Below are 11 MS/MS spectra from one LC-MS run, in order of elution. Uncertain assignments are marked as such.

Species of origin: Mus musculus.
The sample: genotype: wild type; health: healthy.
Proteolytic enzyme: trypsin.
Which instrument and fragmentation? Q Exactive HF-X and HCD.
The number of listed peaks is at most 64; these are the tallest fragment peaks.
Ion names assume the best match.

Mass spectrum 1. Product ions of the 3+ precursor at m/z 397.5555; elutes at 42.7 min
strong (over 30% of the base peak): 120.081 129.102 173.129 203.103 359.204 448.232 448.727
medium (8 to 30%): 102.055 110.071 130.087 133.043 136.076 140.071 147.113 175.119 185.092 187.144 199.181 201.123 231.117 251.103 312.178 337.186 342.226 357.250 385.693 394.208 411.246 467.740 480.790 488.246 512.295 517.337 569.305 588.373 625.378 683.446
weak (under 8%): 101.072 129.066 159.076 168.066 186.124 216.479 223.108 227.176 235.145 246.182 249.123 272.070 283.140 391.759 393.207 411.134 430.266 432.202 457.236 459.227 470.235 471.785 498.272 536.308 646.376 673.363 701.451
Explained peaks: none
Candidate: not identified

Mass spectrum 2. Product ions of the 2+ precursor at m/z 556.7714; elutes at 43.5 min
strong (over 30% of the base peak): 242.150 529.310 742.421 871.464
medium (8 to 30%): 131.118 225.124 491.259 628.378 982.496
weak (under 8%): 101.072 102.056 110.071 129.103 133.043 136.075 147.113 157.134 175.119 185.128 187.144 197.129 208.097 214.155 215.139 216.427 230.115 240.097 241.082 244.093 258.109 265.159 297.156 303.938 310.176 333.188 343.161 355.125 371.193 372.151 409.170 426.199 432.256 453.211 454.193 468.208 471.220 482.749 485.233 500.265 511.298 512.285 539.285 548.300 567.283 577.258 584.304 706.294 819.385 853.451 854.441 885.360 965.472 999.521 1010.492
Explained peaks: none
Candidate: unassigned
Seems to contain ions of: IQENVPVGTR/2 at m/z 556.81, with 175.119 y1+, 242.150 b2+, 333.188 y3+, 371.193 b3+, 432.256 y4+, 485.233 b4+, 529.310 y5+, 584.304 b5+, 628.378 y6+, 742.421 y7+, 871.464 y8+, 999.521 y9+

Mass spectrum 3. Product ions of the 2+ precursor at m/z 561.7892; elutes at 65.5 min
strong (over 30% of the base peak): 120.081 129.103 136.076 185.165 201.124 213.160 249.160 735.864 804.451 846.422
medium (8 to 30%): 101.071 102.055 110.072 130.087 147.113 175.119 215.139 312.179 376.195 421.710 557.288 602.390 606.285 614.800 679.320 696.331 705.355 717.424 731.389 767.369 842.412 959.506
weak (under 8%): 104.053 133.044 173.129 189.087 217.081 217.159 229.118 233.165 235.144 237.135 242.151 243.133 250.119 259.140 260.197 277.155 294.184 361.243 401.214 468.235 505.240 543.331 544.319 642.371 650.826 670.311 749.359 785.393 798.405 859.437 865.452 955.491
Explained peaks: 102.055 imm(E), 129.103 y1-H2O+, 130.087 y1-NH3+, 136.076 imm(Y), 147.113 y1+, 249.160 a2+, 260.197 y2+, 277.155 b2+, 731.389 y6+, 846.422 y7+, 959.506 y8+
Candidate: YLDNDELLK
Confidence: probable, 85%
Molecular formula: C50H79N11O18
Precursor error: +3.0 ppm
Bonds covered: 5 of 8
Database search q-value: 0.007
Protein match: E3 ubiquitin-protein ligase ZNF598 (Znf598, Q80YR4)
Protein's organism: Mus musculus
Order not fixed by the main ion series: N4-L7

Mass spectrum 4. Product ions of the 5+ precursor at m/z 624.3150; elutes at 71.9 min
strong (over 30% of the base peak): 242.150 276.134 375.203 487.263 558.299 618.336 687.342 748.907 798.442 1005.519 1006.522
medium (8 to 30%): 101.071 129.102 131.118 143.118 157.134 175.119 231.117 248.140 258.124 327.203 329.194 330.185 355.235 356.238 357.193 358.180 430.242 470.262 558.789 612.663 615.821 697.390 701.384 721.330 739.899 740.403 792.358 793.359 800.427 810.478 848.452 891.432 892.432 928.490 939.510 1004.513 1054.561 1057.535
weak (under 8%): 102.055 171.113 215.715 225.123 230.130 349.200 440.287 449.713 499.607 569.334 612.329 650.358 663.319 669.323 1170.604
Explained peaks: none
Candidate: unknown

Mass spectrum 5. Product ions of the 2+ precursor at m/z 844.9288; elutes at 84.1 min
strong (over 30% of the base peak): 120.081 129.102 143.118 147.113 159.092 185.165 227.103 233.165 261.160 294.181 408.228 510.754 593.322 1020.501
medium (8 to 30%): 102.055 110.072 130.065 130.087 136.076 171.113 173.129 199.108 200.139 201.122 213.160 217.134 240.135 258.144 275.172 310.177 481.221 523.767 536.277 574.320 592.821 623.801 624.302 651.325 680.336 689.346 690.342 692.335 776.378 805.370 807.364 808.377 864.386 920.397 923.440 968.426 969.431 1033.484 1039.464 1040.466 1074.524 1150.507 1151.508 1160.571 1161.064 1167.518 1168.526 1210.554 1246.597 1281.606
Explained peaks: 102.055 imm(E), 129.102 y1-H2O+, 130.087 y1-NH3+, 147.113 y1+, 227.103 b2-NH3+, 261.160 y2+
Candidate: KDESNSIQLGDLAGNK
Confidence: unlikely, 30%

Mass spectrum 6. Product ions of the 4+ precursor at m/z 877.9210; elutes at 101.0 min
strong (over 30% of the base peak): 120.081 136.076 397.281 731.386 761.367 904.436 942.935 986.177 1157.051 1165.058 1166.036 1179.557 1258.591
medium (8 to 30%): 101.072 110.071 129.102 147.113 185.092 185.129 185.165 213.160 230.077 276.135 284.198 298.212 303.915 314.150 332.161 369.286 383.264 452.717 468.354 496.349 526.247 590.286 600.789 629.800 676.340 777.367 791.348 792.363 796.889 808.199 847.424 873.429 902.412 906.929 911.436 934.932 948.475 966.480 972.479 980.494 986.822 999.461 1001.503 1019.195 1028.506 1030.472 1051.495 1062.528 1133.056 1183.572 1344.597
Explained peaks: 101.072 imm(Q), 110.071 imm(H), 120.081 imm(F), 129.102 y1-H2O+, 136.076 imm(Y), 147.113 y1+, 314.150 internal PSF-H2O, 332.161 internal PSF, 452.717 b7++, 526.247 b8++, 590.286 b9++, 629.800 b10-H2O++, 791.348 b6+, 904.436 b7+, 942.935 y17++, 999.461 y18++, 1051.495 b8+, 1165.058 y21++, 1179.557 b9+, 1258.591 b10-H2O+
Candidate: FRC(+57.02)PETLFQPSFIGM(+15.99)ESAGIHETTYNSIMK isolated at M+1
Confidence: unlikely, 30%

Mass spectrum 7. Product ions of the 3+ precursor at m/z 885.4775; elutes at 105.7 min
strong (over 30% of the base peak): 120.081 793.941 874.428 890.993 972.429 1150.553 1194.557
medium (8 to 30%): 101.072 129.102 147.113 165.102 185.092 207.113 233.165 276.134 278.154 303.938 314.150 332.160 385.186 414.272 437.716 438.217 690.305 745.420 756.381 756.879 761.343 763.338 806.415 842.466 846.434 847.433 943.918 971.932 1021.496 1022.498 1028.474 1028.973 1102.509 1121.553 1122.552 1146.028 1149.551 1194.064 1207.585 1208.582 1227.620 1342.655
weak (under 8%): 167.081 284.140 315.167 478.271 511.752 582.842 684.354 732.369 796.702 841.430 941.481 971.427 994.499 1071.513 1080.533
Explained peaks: 120.081 imm(F), 129.102 y1-H2O+, 147.113 y1+, 315.167 internal GSGL, 385.186 internal PWT, 414.272 y4+, 582.842 y13++, 732.369 internal PWTSFL, 745.420 y16++, 793.941 y17++, 842.466 y18++, 890.993 y19++
Candidate: AAPWTSFLPPPPPMPGSGLGPGKPGLK
Confidence: probable, 90%
Molecular formula: C126H192N30O31S
Precursor error: +0.6 ppm
Bonds covered: 7 of 26
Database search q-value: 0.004
Order not fixed by the main ion series: A1-L8, P12-M14, P15-K23, P24-L26
Probably mixed in: FRC(+57.02)PEALFQPSFLGMESC(+57.02)GIHETTFNSIMK/4 at m/z 884.41, with 278.154 y2+, 478.271 y4+, 690.305 b5+, 761.343 b6+, 874.428 b7+, 941.481 y8+, 1021.496 b8+, 1149.551 b9+, 1207.585 y10+

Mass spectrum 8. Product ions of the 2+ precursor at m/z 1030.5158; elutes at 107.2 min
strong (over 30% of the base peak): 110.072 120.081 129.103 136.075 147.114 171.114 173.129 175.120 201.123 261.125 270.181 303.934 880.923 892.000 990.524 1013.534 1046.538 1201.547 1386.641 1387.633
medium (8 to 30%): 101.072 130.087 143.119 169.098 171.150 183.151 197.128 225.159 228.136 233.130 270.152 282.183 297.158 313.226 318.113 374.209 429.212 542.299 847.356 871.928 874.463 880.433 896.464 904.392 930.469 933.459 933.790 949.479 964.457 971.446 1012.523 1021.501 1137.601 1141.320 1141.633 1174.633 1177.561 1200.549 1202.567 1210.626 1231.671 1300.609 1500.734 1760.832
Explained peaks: none
Candidate: no reliable match

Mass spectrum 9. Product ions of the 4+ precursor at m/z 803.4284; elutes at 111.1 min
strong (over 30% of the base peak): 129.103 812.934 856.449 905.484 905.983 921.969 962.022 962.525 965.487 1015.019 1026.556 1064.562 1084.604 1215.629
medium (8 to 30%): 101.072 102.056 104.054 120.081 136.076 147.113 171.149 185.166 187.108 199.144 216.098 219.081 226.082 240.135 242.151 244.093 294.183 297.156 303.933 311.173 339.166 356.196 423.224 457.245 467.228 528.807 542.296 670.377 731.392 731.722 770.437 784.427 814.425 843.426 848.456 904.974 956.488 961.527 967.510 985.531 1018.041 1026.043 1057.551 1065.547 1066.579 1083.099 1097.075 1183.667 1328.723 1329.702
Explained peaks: none
Candidate: unknown

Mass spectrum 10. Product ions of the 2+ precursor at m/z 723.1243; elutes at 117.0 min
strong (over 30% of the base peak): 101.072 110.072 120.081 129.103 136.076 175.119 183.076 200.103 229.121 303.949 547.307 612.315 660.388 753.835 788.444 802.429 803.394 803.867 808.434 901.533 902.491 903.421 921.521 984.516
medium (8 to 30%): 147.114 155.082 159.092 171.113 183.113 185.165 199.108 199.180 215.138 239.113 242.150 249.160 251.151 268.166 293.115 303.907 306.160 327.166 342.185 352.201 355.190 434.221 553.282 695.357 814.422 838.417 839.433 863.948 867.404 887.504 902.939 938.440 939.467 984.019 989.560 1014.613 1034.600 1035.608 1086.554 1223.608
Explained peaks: none
Candidate: no confident match

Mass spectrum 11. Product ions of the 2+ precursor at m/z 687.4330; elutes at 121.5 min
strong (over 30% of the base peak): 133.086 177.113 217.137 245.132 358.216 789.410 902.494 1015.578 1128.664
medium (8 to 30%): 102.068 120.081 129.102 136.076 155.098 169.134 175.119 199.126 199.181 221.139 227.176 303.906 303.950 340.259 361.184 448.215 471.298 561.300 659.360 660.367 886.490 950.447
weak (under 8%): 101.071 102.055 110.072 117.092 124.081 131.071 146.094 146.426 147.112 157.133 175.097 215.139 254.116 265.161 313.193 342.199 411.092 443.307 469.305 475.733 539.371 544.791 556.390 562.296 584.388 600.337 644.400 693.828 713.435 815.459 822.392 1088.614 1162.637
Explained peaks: none
Candidate: not identified
Seems to contain ions of: LMLLLEVISGER/2 at m/z 686.90, with 175.119 y1+, 245.132 b2+, 358.216 b3+, 361.184 y3+, 448.215 y4+, 471.298 b4+, 561.300 y5+, 584.388 b5+, 660.367 y6+, 789.410 y7+, 902.494 y8+, 1015.578 y9+, 1128.664 y10+